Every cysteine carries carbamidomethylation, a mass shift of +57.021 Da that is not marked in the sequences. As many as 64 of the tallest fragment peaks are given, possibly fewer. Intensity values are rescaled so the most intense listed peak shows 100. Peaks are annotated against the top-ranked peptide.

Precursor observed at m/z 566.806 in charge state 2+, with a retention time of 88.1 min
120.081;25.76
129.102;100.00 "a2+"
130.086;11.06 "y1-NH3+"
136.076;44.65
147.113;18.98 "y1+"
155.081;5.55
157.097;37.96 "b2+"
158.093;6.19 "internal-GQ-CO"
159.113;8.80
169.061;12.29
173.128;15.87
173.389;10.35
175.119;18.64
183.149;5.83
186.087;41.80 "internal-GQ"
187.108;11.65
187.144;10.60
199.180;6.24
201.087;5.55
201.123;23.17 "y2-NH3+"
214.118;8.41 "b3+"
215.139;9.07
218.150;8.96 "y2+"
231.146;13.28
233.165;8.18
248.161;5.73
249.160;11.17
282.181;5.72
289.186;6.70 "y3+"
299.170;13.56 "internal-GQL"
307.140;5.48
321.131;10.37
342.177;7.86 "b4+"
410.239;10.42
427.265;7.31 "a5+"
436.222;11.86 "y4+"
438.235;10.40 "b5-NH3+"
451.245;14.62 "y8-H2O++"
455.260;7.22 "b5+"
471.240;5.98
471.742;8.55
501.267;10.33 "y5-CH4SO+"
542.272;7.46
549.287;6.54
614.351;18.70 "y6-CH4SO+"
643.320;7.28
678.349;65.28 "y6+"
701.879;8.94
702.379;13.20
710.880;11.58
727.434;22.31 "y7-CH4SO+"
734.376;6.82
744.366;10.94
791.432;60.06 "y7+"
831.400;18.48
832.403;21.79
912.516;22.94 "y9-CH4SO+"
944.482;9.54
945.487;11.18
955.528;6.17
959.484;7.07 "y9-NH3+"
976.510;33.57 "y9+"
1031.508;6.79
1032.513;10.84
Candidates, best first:
* GVGQLIEM(+15.99)AAK (0.99)
Modifications: oxidation on M8 | Measured neutral mass: 1131.597 Da | Stretches of unproven order: G1-V2, I6-E7

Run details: Label-free metaproteomics of stool microbes from healthy volunteers and ulcerative colitis patients, run in parallel with 16S rRNA sequencing, to find proteins differing between the groups. A subset of samples was also enriched with a biotinylated fluorophosphonate probe to profile active serine hydrolases. Conditions of this sample: organism: human gut microbiota; material: fecal microbes (stool). Protease: trypsin. Instrument: Orbitrap Fusion, HCD.